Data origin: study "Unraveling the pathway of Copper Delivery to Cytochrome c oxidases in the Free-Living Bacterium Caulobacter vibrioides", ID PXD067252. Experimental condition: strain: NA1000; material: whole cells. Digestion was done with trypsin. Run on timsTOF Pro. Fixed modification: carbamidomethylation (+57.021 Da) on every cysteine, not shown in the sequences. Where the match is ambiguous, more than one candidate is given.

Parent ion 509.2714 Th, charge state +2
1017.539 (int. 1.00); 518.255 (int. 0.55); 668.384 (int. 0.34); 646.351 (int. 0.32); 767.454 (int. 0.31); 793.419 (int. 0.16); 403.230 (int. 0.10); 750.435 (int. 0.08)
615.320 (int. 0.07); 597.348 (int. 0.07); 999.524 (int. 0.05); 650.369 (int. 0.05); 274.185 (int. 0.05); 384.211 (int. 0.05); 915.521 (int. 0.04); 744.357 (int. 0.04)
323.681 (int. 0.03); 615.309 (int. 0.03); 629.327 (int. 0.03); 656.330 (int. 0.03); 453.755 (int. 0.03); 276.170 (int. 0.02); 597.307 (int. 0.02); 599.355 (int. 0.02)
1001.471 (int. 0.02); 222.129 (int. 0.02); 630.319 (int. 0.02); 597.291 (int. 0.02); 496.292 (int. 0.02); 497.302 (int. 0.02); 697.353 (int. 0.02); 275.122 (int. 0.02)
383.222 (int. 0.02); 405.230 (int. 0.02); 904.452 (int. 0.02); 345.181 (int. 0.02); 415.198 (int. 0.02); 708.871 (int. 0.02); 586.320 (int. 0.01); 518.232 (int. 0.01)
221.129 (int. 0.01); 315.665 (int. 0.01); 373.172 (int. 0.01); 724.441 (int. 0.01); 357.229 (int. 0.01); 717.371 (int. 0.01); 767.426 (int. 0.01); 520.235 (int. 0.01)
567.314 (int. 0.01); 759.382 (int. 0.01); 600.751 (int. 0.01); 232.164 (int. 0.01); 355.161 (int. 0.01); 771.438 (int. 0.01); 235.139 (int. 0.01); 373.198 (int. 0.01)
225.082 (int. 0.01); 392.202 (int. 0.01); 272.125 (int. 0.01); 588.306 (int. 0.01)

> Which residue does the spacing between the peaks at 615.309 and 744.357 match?
Difference 129.048, in line with glutamate (E) (residue mass 129.043).

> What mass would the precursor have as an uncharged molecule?
The expression (m/z − 1.00728) × 2 evaluates to 1016.528 Da.

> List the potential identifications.
(pyro)-ELFKDEVR, probability 0.85; something unlisted, probability 0.15

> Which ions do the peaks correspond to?
274.185 y2; 323.681 y5²⁺; 355.161 KDE-H2O internal; 373.172 KDE internal; 403.230 y3; 453.755 y7²⁺; 518.255 y4; 597.307 b5-H2O; 615.309 b5; 629.327 y5-NH3; 646.351 y5; 744.357 b6; 793.419 y6; 1017.539 parent